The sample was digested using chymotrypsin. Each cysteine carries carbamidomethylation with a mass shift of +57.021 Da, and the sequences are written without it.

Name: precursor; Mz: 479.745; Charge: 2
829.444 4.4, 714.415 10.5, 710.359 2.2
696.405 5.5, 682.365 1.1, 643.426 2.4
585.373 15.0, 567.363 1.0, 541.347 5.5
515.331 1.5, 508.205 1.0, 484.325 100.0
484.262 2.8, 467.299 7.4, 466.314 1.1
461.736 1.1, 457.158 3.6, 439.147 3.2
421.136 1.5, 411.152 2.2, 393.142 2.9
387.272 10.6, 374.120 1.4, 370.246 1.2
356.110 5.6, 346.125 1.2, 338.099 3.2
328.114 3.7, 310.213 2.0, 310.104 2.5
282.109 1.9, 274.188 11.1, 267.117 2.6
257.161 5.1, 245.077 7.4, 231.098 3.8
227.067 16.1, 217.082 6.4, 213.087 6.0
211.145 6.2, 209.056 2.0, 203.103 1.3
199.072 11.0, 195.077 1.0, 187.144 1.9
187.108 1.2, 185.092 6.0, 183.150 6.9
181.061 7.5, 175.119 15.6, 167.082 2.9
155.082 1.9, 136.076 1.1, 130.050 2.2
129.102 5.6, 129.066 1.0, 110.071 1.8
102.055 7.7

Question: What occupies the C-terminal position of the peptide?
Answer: R = arginine.

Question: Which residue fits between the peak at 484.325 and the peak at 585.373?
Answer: That is a gap of 101.048, so it matches threonine (T) (residue mass 101.048).

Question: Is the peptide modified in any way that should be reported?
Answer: No, none to report.

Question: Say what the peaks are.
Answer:
m/z 175.12: y1
m/z 274.19: y2
m/z 387.27: y3
m/z 484.33: y4
m/z 585.37: y5
m/z 714.42: y6
m/z 829.44: y7
m/z 245.08: b2
m/z 374.12: b3
m/z 257.16: y2-NH3
m/z 370.25: y3-NH3
m/z 466.31: y4-H2O
m/z 467.30: y4-NH3
m/z 567.36: y5-H2O
m/z 696.41: y6-H2O
m/z 227.07: b2-H2O
m/z 356.11: b3-H2O
m/z 457.16: b4-H2O
m/z 102.06: a1
m/z 217.08: a2
m/z 346.13: a3
m/z 183.15: int. PI-CO
m/z 203.10: int. ET-CO
m/z 211.15: int. PI
m/z 213.09: int. ET-H2O
m/z 231.10: int. ET
m/z 310.21: int. PIV

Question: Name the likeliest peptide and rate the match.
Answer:
1. EDETPIVR (prob. 99%)